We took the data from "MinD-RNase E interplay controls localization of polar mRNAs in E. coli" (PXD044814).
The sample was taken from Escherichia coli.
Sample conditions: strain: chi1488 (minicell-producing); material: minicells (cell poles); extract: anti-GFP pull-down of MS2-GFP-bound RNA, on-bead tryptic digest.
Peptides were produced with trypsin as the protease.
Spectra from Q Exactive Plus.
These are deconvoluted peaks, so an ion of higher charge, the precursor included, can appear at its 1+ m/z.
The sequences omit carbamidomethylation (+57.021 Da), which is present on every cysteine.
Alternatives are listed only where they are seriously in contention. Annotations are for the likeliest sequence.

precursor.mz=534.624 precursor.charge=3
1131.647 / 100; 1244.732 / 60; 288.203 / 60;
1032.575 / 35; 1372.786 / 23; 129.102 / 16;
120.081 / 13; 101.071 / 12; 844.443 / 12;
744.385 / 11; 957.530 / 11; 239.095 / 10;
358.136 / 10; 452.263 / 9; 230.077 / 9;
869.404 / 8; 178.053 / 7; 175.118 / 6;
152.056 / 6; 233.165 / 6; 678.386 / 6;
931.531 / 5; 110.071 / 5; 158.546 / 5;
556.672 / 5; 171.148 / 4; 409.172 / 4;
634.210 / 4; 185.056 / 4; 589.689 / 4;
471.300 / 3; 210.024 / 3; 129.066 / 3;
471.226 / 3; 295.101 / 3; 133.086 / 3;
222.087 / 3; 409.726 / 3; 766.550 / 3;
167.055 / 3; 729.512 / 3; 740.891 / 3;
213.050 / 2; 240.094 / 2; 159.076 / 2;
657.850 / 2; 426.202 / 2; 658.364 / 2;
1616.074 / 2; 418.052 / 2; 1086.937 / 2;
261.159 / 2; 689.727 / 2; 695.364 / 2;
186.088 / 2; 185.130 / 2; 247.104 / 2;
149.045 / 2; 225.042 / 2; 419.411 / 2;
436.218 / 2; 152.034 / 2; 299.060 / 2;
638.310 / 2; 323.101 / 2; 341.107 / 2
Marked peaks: 101.07 Imm-Q | 159.08 int. AS | 175.12 y1 | 213.05 b2-17 | 230.08 b2 | 288.20 y2 | 341.11 b3-17 | 358.14 b3 | 409.73 y7^2 | 678.39 y12-17^2 | 931.53 y8 | 1032.58 y9 | 1131.65 y10 | 1244.73 y11 | 1372.79 y12
Top candidate: DNQIVTLTASRDLR
Confidence: 0.99
Other candidates: none close
Modified residues: none
Calculated mass: 1600.8533 Da
Bonds covered: 8 of 13
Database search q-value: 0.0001
Protein match: Uncharacterized lipoprotein YajG (yajG, P0ADA5)
Protein positions: 64-77
Observed mass: 1600.850 Da
Residues whose order the peaks leave open: D1-N2, T8-D12